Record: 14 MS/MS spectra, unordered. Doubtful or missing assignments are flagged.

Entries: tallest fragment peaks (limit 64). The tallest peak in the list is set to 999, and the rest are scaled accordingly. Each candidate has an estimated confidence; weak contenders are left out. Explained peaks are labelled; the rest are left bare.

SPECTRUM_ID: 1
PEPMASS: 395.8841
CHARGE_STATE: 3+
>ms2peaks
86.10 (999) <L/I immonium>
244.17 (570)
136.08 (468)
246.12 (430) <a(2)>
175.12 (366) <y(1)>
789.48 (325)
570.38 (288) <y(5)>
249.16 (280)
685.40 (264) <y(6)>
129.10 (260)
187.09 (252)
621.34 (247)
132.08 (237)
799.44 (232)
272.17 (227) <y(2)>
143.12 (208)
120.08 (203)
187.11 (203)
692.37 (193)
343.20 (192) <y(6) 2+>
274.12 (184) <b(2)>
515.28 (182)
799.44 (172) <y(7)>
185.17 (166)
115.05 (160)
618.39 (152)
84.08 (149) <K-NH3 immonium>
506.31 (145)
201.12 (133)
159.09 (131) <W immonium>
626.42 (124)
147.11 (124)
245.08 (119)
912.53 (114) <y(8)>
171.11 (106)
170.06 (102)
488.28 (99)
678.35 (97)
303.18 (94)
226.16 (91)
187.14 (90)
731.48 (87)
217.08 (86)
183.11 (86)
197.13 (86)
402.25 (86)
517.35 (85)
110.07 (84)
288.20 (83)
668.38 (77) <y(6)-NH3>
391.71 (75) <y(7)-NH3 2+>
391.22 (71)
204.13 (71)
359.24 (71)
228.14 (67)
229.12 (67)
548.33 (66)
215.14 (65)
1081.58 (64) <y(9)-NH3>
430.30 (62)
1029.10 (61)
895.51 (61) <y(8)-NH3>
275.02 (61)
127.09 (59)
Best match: SWINN(+0.98)GLKPR
Conf.: very high
Next best: -

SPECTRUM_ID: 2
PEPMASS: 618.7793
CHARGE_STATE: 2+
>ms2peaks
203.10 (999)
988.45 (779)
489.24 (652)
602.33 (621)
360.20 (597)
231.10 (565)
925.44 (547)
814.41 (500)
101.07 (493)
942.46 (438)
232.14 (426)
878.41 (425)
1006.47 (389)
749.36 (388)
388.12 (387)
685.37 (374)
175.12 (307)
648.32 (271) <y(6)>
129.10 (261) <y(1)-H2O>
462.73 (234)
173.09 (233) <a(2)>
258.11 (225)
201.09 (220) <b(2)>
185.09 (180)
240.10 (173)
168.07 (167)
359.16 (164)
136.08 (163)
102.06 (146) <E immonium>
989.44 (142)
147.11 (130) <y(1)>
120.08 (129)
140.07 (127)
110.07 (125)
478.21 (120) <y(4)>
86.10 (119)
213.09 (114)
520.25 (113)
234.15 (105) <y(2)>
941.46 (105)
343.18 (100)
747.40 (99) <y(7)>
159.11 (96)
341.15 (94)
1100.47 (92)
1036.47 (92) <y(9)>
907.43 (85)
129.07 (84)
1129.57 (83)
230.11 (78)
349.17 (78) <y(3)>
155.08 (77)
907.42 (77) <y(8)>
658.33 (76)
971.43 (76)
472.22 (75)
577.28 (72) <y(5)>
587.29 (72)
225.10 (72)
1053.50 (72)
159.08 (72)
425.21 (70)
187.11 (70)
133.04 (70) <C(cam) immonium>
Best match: AEEC(+57.02)VAVEDSK
Conf.: high
Next best: -

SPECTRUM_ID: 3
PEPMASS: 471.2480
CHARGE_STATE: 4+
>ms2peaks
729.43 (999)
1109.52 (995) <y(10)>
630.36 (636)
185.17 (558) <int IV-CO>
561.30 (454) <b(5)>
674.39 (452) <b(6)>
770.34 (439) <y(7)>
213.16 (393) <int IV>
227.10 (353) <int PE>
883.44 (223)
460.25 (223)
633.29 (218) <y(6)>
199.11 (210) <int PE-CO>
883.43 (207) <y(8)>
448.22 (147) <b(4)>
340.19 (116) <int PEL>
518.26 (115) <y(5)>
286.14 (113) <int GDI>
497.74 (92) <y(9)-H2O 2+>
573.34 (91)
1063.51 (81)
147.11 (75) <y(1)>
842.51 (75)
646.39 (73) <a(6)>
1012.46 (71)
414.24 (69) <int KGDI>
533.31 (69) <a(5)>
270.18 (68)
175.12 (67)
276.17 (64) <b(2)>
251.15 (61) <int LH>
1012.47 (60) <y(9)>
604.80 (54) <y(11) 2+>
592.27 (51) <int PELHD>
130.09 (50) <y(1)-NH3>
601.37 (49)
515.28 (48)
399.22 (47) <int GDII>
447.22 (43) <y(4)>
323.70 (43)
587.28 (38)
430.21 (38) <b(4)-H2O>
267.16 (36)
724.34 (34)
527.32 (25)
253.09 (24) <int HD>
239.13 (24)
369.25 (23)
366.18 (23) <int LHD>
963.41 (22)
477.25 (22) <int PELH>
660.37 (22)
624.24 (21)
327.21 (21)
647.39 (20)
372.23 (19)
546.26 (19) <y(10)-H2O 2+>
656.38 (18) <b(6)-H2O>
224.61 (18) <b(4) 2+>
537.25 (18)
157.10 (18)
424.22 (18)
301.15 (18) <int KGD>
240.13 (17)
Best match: FKGDIIVPELHDAS(+27.99)GQK
Conf.: moderate
Next best: -

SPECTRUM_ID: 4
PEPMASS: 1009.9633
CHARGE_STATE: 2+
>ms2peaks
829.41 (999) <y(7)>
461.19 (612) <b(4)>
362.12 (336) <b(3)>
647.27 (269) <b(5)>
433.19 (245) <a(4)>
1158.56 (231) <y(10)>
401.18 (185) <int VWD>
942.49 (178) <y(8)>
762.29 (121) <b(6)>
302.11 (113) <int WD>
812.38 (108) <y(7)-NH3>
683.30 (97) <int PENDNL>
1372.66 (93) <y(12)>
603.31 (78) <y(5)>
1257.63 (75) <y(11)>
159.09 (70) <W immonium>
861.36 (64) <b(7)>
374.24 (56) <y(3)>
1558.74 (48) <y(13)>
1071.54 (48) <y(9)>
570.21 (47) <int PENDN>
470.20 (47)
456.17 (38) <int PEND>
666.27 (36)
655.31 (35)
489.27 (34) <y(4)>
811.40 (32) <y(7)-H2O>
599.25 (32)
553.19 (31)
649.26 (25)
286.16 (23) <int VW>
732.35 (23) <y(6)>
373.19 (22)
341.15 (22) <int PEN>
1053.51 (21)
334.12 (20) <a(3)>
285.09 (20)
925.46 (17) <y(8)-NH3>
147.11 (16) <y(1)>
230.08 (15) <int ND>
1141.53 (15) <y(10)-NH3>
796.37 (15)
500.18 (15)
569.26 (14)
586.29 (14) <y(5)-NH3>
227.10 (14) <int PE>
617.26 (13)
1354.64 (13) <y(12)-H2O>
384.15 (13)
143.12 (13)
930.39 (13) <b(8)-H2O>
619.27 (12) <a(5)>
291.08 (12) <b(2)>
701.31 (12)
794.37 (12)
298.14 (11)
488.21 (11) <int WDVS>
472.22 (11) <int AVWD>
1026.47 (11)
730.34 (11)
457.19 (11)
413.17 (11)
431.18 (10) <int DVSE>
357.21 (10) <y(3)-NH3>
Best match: C(+39.99)FAVWDVSEIPENDNLK
Conf.: moderate
Next best: -

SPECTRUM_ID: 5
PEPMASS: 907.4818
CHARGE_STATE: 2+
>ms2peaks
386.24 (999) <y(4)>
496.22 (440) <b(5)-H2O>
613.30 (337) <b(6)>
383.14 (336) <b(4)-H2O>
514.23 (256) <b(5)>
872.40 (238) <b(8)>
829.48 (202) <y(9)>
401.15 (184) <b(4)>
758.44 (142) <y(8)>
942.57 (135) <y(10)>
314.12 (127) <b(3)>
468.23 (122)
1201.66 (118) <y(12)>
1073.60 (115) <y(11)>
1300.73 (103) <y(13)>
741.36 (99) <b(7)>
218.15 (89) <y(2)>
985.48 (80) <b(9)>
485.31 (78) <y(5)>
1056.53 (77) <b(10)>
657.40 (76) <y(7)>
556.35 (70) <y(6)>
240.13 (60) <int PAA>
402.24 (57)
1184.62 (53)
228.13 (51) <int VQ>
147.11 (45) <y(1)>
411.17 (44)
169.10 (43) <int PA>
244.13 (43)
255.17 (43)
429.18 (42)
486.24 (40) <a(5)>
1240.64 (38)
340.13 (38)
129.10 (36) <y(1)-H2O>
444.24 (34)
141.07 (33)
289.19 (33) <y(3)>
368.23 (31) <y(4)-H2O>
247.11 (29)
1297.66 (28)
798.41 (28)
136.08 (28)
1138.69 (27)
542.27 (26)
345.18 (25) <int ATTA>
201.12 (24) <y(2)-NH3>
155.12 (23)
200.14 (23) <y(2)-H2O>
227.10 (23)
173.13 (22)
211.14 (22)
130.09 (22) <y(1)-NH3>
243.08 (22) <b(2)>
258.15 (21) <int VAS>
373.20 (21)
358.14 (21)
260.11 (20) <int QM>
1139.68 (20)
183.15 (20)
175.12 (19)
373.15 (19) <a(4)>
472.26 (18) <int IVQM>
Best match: C(+39.99)VASIVQMIATTAVPAAK
Conf.: moderate
Next best: -

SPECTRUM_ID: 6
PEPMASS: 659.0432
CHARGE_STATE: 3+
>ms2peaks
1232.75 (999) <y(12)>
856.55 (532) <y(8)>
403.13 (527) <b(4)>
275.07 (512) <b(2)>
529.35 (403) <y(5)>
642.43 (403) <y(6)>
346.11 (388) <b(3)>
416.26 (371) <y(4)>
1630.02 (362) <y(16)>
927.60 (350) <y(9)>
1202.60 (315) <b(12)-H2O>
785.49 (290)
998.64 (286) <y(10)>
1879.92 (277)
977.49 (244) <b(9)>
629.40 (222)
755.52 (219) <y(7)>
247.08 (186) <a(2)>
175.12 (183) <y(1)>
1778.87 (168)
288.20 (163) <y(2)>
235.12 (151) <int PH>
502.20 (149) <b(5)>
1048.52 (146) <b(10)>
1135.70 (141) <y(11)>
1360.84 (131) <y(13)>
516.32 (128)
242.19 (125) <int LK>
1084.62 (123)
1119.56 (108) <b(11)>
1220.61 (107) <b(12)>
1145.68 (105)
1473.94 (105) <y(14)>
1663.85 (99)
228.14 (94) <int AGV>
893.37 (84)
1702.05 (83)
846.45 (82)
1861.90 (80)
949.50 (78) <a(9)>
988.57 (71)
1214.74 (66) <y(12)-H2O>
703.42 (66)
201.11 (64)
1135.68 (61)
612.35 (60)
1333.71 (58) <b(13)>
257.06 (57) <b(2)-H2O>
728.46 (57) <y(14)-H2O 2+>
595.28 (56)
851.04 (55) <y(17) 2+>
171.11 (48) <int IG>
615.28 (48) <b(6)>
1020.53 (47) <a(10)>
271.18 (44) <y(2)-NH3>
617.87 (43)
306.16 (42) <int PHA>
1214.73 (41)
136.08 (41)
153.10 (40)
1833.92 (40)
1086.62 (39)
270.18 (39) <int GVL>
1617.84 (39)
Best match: (+27.99)-DMAGVLKPHAATLLIGAIR
Conf.: high
Next best: -

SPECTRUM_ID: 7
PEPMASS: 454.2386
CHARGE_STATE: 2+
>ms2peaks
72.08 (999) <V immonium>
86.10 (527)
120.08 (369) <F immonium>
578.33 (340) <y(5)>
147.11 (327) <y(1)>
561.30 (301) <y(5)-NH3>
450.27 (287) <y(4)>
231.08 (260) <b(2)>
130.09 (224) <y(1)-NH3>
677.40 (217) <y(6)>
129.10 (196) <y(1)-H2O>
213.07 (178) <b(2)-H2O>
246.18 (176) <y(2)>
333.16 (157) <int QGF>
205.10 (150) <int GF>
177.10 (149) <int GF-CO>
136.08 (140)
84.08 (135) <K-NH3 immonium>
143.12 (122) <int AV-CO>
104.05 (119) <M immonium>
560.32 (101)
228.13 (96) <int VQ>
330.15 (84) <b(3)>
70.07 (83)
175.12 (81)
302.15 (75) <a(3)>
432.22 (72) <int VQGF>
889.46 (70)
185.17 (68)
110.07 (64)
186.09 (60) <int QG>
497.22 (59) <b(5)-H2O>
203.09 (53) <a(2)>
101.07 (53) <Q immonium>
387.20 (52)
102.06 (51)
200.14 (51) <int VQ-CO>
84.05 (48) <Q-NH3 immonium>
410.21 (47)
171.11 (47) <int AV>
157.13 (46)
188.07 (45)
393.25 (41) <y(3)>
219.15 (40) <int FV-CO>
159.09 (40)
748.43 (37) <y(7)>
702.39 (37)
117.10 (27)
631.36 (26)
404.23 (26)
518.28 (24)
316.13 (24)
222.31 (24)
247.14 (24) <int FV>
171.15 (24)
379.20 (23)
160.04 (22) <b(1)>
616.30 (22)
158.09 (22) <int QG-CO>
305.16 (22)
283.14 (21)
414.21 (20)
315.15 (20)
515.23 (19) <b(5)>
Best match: (+27.99)-MAVQGFVK
Conf.: high
Next best: -

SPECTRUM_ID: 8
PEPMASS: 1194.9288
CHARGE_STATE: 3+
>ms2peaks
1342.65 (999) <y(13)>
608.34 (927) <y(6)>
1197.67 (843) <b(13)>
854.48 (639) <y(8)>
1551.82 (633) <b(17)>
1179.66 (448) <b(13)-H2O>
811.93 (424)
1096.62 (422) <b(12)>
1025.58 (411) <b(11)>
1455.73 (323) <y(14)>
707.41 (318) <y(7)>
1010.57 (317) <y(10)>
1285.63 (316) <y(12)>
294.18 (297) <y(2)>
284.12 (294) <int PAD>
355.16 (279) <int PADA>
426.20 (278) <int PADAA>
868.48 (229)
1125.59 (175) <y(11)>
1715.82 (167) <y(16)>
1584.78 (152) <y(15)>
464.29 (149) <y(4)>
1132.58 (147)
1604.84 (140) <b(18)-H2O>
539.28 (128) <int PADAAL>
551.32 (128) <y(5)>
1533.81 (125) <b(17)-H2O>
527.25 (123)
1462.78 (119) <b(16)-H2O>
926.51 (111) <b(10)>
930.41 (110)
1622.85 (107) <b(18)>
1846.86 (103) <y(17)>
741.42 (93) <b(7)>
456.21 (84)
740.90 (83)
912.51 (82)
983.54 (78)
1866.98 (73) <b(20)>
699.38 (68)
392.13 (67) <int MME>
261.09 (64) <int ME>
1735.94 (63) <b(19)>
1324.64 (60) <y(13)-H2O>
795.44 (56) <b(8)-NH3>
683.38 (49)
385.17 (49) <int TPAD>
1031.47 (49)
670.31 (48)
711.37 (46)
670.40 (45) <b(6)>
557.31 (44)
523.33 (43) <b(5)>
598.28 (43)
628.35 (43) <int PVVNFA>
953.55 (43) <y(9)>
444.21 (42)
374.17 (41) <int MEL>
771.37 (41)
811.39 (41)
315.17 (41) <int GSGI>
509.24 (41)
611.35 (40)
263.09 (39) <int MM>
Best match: LPVVNFAAGGVATPADAALMMELGC(+57.02)DGVFVGSGIFK as its M+1 isotope
Conf.: very high
Next best: -

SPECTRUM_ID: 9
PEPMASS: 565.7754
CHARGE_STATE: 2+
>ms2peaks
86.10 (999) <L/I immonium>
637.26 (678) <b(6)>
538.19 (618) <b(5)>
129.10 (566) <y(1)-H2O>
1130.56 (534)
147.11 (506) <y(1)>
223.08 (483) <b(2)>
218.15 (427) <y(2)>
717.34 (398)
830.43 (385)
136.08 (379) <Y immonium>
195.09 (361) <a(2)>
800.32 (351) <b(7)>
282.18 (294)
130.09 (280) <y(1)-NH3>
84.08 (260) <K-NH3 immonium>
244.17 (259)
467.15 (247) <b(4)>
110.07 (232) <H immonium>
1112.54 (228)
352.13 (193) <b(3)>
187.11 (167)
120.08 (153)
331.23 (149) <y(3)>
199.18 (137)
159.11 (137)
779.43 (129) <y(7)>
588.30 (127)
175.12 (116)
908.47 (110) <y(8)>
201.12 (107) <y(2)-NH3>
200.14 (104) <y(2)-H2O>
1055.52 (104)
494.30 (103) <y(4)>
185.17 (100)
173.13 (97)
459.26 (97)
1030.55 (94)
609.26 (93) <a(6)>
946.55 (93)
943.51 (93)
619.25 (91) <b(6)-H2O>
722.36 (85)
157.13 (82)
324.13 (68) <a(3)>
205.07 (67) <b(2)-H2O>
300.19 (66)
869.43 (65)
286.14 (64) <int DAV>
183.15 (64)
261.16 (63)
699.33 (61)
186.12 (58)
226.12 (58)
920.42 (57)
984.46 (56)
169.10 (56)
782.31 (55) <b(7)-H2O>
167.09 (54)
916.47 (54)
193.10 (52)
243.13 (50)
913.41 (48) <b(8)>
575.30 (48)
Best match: (+27.99)-GHEDAVYLAK
Conf.: high
Next best: -

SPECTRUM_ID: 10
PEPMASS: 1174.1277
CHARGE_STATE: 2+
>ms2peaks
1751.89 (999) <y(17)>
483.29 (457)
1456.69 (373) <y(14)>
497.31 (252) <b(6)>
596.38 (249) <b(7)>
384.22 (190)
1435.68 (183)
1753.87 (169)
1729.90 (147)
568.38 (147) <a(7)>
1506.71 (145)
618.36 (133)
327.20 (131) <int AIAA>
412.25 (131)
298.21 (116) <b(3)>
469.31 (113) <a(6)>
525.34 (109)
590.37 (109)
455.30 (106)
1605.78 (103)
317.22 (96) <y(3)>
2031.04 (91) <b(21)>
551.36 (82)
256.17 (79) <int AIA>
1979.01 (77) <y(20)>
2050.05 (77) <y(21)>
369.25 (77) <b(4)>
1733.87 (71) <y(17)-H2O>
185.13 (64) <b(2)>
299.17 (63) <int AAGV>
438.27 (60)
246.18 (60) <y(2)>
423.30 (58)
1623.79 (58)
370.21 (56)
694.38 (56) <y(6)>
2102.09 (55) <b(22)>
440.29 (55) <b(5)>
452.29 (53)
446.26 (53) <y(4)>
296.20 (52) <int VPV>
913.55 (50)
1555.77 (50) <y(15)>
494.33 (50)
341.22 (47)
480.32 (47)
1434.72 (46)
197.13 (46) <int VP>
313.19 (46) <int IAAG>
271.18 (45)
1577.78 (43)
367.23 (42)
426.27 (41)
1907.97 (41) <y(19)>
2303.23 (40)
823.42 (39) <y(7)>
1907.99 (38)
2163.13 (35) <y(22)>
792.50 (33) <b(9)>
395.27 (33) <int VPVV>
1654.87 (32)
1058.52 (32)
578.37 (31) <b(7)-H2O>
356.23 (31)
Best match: LAIAAGVPVVPGTEGAVETFEAVK with a sodium ion in place of a proton (+21.982 Da); the site is not settled
Conf.: high
Next best: -

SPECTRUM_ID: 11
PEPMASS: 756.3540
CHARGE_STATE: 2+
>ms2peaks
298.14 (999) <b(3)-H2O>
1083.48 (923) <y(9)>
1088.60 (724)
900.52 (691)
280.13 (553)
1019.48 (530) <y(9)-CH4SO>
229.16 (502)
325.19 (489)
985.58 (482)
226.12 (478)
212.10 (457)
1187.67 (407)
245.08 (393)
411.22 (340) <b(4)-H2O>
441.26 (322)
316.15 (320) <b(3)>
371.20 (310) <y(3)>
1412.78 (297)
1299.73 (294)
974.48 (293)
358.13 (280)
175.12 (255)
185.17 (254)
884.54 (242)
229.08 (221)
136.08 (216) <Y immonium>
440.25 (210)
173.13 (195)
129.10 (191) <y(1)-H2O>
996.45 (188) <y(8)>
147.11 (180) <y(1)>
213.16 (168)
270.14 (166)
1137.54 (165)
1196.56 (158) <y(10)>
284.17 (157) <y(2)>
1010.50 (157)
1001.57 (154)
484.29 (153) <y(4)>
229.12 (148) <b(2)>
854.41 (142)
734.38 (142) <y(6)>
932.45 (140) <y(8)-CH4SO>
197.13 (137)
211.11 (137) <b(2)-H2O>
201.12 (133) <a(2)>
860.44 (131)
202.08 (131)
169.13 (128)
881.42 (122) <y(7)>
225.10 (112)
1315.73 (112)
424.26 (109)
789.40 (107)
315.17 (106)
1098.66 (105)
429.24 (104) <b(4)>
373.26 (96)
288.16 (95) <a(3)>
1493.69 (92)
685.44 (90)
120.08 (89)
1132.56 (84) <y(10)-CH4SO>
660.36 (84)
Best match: (+27.99)-ISSISDM(+15.99)SYLSHK
Conf.: moderate
Next best: IS(+27.99)SISDM(+15.99)SYLSHK [very low]
These differ only in where the modification sits.

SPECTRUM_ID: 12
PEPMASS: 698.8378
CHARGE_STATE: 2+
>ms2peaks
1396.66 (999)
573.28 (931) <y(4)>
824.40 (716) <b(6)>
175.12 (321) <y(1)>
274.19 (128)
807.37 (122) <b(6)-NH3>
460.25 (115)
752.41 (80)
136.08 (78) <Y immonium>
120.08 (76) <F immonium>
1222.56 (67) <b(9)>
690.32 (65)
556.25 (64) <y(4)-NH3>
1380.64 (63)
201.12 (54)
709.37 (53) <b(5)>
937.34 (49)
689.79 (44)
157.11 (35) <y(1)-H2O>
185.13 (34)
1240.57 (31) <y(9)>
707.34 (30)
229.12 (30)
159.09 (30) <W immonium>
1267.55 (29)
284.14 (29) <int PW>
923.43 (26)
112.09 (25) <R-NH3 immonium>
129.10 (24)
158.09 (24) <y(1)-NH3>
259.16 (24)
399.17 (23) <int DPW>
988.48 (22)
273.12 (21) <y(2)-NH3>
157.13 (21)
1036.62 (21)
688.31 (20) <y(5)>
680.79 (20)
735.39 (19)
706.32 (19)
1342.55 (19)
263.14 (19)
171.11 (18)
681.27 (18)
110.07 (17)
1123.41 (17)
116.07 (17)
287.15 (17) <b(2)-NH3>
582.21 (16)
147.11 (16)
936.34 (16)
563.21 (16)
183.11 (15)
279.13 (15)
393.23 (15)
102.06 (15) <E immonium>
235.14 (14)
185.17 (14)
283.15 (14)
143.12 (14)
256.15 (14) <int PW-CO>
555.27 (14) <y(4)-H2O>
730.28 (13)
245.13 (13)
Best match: RFLYEDPWDR
Conf.: moderate
Next best: -

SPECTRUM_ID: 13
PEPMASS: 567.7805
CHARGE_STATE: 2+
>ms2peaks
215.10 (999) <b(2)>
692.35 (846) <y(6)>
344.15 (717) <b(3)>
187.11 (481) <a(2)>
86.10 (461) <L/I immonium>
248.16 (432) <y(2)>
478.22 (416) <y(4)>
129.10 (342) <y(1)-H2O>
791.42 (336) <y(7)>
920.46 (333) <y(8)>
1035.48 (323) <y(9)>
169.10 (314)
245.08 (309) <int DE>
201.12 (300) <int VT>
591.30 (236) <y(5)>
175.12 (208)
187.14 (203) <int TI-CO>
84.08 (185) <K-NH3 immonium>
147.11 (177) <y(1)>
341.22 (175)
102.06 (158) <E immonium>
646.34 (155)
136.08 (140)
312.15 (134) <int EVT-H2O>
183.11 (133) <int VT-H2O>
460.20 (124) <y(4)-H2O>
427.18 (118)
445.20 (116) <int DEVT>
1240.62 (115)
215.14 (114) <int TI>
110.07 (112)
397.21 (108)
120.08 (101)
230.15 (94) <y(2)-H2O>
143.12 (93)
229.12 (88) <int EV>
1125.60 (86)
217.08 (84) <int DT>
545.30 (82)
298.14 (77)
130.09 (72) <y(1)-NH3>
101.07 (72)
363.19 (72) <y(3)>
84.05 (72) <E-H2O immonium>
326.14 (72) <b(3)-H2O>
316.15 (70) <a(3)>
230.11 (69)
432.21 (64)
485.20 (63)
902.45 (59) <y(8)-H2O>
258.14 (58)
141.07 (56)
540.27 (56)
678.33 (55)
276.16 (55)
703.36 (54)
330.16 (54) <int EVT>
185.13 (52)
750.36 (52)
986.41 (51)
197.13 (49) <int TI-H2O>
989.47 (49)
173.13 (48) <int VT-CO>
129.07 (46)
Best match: VDEVTIS(+27.99)DTK
Conf.: high
Next best: -

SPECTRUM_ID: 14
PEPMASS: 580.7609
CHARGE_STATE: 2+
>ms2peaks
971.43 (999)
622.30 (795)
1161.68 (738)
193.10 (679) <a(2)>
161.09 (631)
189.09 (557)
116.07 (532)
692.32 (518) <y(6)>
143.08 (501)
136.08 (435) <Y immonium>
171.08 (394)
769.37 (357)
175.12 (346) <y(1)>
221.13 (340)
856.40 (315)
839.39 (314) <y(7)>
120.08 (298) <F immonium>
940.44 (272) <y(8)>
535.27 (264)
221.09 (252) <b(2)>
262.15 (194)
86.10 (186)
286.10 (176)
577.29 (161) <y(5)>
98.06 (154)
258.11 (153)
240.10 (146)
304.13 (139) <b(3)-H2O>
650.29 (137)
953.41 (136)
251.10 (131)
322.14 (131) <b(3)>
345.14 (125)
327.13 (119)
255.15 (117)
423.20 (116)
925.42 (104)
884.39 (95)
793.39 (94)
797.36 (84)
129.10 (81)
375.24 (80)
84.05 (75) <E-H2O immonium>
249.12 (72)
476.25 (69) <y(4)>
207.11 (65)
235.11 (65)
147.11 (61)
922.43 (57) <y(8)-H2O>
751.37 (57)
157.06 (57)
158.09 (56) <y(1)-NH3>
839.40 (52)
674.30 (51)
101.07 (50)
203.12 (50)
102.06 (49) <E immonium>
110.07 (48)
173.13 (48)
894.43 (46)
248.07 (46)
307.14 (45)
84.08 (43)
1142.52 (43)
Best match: GYTFS(+27.99)TTAER
Conf.: high
Next best: -

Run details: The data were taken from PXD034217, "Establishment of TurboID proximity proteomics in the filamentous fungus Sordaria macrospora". Organism: Sordaria macrospora. The study establishes TurboID-based proximity labeling (BioID) in the filamentous fungus Sordaria macrospora, using the STRIPAK complex interactor SCI1 as bait. Four biological replicates of a deletion strain complemented with SCI1-TurboID and four of a control strain expressing free TurboID were biotin-boosted, and biotinylated proteins were affinity-enriched and quantified label-free. Protease used: trypsin. Acquired on Q Exactive HF. Multiply charged fragments may be listed at their singly charged m/z, since the data were charge-deconvoluted.